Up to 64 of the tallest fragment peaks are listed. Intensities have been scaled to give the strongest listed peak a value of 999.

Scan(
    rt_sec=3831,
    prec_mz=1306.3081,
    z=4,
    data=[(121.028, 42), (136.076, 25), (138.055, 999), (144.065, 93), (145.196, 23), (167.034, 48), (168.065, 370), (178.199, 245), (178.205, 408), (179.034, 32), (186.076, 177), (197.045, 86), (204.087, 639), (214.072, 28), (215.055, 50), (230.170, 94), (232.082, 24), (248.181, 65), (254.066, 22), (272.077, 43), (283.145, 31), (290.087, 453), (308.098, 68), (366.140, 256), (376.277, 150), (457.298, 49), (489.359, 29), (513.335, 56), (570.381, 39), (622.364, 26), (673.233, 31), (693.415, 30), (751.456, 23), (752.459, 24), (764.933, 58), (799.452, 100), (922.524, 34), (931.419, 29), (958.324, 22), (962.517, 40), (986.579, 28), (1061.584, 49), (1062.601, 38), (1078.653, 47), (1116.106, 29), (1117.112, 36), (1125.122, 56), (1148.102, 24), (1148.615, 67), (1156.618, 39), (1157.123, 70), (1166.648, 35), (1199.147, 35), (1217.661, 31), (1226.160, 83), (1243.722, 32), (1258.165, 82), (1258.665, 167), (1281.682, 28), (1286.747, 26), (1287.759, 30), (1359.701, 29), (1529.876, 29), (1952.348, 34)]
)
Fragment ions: y1 at 376.277; y2 at 489.359; y4 at 693.415; y6 at 922.524; b2 at 457.298; b3 at 570.381; b5 at 799.452; b6 at 962.517; b7 at 1061.584; b8 at 1148.615; y7-64 at 986.579; HexNAc fragment oxonium at 138.055; HexNAc fragment oxonium at 144.065; HexNAc-2H2O oxonium at 168.065; HexNAc-H2O oxonium at 186.076; HexNAc oxonium at 204.087; NeuGc-H2O oxonium at 290.087; NeuGc oxonium at 308.098; HexHexNAc oxonium at 366.140; Y0(2+) at 1156.618; Y1(2+) at 1258.165; Y2(2+) at 1359.701; Imm-Y at 136.076; intact tag at 230.170; Y0(2+) iso1 at 1157.123; Y1(2+) iso1 at 1258.665
Hits:
#1 (+229.16)-NLINDYVSN(+2908.98)QTQGM(+15.99)IK(+229.16) selected as M+1 (prob. 90%)
Modifications: a TMT 6/10/11-plex tag on the N-terminus, an N-glycan of composition HexNAc5Hex6NeuGc3 on N9, oxidation on M14 and a TMT 6/10/11-plex tag on K16 | Elemental formula: C203[13C]8H344N32[15N]2O114S | Theoretical neutral mass: 5220.2096 Da | Explained intensity: 68% | Bonds covered: 10 of 15 | Protein: Serine protease inhibitor A3K (Serpina3k, P07759) | Position in protein: 177-192 | Taxon: Mus musculus | Observed mass: 5221.203 Da (M+1 peak)

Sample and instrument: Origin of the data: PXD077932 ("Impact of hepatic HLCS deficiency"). The analysed material came from Mus musculus. Recorded for this sample: run type: fraction series; material: liver; genotype: Hlcs floxed; time: 24 h fasted; tmt mix: eGFP-injected control and iCre-injected Hlcs liver knockout; fraction: 3. Enzyme used for proteolysis: trypsin. Recorded with HCD fragmentation (instrument: Orbitrap Fusion Lumos).